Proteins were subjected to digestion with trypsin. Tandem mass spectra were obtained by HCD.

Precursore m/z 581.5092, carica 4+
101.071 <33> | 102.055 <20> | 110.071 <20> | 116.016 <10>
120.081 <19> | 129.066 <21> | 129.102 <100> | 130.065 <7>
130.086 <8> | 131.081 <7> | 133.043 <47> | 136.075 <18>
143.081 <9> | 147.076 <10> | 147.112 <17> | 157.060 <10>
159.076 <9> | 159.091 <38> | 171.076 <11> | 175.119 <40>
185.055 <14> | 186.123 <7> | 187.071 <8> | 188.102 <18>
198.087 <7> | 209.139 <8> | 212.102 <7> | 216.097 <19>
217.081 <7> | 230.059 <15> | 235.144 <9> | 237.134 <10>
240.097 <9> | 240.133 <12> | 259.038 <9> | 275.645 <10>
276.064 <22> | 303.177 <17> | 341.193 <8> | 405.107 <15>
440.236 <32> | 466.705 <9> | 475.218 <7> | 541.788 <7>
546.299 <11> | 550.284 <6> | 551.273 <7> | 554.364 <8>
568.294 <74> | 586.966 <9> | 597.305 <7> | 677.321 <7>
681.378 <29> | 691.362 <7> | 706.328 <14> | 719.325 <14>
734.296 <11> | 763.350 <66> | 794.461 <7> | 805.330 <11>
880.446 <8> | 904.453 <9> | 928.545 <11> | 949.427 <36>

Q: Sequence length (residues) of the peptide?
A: The peptide is 19 residues long.

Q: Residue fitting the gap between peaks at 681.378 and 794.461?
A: They sit 113.083 apart, and that matches leucine or isoleucine (L/I) (residue mass 113.084).

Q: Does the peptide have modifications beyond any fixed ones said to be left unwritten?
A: Yes: carbamidomethylation on C1 and carbamidomethylation on C4.

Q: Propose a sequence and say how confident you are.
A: C(+57.02)DEC(+57.02)GESFKQSSNLIQHQR (confident)

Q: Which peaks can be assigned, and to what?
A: 101.071 [Imm-Q], 102.055 [Imm-E], 110.071 [Imm-H], 120.081 [Imm-F], 133.043 [a1], 175.119 [y1], 276.064 [b2], 303.177 [y2], 341.193 [y5²⁺], 405.107 [b3], 440.236 [y3], 541.788 [y9²⁺], 550.284 [y4-H2O], 551.273 [y4-NH3], 568.294 [y4], 586.966 [y15³⁺], 597.305 [y10-NH3²⁺], 681.378 [y5], 794.461 [y6]

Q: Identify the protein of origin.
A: Zinc finger protein 22 (ZNF22, P17026), residues 113 to 131.

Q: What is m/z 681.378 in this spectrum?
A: m/z 681.378 corresponds to y5, i.e. the last 5 residues (IQHQR), charge 1+.